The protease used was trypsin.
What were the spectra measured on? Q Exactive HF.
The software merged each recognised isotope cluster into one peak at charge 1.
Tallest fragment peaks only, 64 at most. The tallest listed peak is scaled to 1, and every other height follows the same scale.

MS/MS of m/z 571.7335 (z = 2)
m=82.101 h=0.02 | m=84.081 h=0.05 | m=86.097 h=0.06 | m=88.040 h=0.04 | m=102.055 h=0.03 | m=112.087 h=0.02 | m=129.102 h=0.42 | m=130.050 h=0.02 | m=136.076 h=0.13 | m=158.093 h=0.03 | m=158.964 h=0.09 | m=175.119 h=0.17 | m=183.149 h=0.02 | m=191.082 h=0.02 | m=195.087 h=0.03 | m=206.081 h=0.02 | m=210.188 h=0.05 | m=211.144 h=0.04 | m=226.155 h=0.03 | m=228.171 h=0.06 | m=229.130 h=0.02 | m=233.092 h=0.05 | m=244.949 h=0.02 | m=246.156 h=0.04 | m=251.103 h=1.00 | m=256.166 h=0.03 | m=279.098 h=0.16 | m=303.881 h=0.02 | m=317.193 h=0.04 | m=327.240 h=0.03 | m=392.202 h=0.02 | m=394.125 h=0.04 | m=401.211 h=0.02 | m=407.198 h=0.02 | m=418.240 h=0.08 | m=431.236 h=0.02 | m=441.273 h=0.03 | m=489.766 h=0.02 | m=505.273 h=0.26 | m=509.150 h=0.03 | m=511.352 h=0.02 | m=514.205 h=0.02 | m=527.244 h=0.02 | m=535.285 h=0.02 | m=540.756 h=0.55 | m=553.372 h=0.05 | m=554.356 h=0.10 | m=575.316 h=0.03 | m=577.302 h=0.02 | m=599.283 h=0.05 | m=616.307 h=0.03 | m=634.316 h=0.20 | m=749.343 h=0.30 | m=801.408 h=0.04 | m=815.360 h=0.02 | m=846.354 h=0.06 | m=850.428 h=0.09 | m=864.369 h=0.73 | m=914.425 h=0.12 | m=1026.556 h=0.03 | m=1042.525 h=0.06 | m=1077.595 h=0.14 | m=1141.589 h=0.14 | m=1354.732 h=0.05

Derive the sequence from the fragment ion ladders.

The precursor at m/z 571.7335 with charge 2+ has a neutral mass of 1141.452 Da.

y series, reading in from the C-terminus, initial value water plus a proton (19.018):
y1 175.119: +156.101 = R
y2 246.156: +71.037 = A
y3 317.193: +71.037 = A
y4 418.240: +101.047 = T
y5 505.273: +87.033 = S
y6 634.316: +129.043 = E
y7 749.343: +115.027 = D
y8 864.369: +115.026 = D
Going from the last y ion to the whole peptide (MH+): 278.09 = a gap that could be D + Y, or F + M, or M + M(+15.99)

Starting from a proton (1.007), the b series reads from the N-terminus:
b2 279.098: +278.091 = a gap that could be D + Y, or F + M, or M + M(+15.99)
b3 394.125: +115.027 = D
b4 509.150: +115.025 = D

Combined: [278.091]DDESTAAR. These steps give only the mass of each gap.

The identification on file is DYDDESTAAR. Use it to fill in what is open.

278.091 Da is DY, whose residues add up to 278.090.
The whole peptide comes to 1141.452 Da, against 1141.452 measured.

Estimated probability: 99%
Fragment assignments: 251.103: a2, 864.369: y8, 749.343: y7, 505.273: y5, 634.316: y6, 175.119: y1, 279.098: b2, 136.076: imm(Y), 418.240: y4, 846.354: y8-H2O, 246.156: y2, 394.125: b3, 317.193: y3, 88.040: a1, 509.150: b4, 616.307: y6-H2O, 102.055: imm(E), 158.093: y1-NH3, 112.087: imm(R-NH3), 229.130: y2-NH3, 401.211: y4-NH3